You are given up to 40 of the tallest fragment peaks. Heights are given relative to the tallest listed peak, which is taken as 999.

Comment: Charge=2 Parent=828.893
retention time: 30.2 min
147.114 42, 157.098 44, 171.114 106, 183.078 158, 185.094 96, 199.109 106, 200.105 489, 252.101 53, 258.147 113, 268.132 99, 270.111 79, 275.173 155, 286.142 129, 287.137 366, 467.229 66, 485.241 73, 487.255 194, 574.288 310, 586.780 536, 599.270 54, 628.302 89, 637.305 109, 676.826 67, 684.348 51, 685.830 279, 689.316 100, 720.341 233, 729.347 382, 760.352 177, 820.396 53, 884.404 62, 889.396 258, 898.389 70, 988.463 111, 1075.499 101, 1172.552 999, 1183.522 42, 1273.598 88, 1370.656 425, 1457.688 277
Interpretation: AQSPTPSVEADSPDQK (99%)
Mods: none | Matched intensity: 95% | Bond coverage: 13 of 15 | From protein: GRAM domain-containing protein 2B (GRAMD2B, Q96HH9) | Location: 47-62 | Observed mass: 1655.771 Da
Peak identities: 147.11 is y1, 157.10 is internal-SP-CO, 171.11 is internal-PT-CO, 183.08 is b2-NH3, 185.09 is internal-SP, 199.11 is internal-PT, 200.11 is b2, 258.15 is y2-NH3, 268.13 is internal-SPT-H2O, 270.11 is b3-NH3, 275.17 is y2, 286.14 is internal-SPT, 287.14 is b3, 467.23 is b5-H2O, 485.24 is b5, 487.26 is y4, 574.29 is y5, 586.78 is y11²⁺, 599.27 is internal-PSVEAD, 628.30 is y12-H2O²⁺, 637.31 is y12²⁺, 676.83 is y13-H2O²⁺, 685.83 is y13²⁺, 689.32 is y6, 720.34 is y14-H2O²⁺, 729.35 is y14²⁺, 760.35 is y7, 889.40 is y8, 988.46 is y9, 1075.50 is y10, 1172.55 is y11, 1273.60 is y12, 1370.66 is y13, 1457.69 is y14

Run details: The material is from Homo sapiens. The technique used to fragment the peptides was HCD.